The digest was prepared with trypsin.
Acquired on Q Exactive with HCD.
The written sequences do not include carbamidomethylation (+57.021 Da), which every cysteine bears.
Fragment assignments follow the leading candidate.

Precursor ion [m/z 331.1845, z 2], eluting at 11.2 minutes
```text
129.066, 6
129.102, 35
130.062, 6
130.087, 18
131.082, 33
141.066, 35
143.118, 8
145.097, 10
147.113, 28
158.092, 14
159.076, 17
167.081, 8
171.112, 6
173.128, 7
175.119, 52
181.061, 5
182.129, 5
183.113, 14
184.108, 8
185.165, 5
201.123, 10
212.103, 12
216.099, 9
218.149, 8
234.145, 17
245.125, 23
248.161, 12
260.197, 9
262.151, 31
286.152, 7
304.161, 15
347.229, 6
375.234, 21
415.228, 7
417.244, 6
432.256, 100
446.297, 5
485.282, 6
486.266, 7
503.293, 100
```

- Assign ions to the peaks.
  129.066 int(AG), 131.082 a_2, 141.066 b_2-H2O, 143.118 int(GL-CO), 158.092 y_1-NH3, 159.076 b_2, 171.112 int(GL), 173.128 int(LS-CO), 175.119 y_1, 183.113 int(LS-H2O), 201.123 int(LS), 212.103 b_3-H2O, 245.125 y_2-NH3, 262.151 y_2, 375.234 y_3, 415.228 y_4-NH3, 432.256 y_4, 485.282 y_5-H2O, 486.266 y_5-NH3, 503.293 y_5

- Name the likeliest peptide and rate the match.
  GTAGLSR
Assignment confidence: 0.98